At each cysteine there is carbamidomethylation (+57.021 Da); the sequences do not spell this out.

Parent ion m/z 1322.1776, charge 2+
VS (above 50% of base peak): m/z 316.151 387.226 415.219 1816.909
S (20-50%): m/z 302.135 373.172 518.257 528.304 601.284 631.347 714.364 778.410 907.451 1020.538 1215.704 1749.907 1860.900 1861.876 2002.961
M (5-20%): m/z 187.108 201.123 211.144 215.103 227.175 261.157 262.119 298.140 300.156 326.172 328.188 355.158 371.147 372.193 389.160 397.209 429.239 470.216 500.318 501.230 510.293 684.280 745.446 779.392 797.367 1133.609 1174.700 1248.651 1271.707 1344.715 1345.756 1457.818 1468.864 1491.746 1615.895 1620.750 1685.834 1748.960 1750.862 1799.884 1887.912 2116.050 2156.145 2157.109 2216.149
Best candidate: LSDVIIDAPVENEDIIEFLQENK
P(correct): 99%
Mods: none; Mass error: +3.0 ppm; Explained intensity: 63%; Protein match: Alkyldihydroxyacetonephosphate synthase (ads-1, O45218); Protein positions: 79-101; Measured neutral mass: 2642.341 Da
Explained peaks:
415.219,b4
316.151,b3
1816.909,y15
387.226,a4
528.304,b5
302.135,internal SDV
778.410,y6
907.451,y7
373.172,y3-NH3
2002.961,y17
631.347,y5
518.257,y4
1020.538,y8
261.157,y2
298.140,b3-H2O
684.280,internal PVENED
1887.912,y16
2116.050,y18
215.103,internal DV
397.209,b4-H2O
328.188,internal DVI
300.156,internal IDA
1491.746,y12
227.175,internal II
187.108,internal DV-CO
501.230,y4-NH3
372.193,y3-H2O
1799.884,y15-NH3
510.293,b5-H2O
326.172,internal PVE
201.123,b2
1248.651,y10
1133.609,y9

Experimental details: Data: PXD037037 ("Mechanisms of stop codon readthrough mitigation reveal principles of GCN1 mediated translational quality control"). Species in the dataset: Caenorhabditis elegans and Homo sapiens. The proteins underwent trypsin digestion. How were the spectra acquired? On Q Exactive HF, using HCD.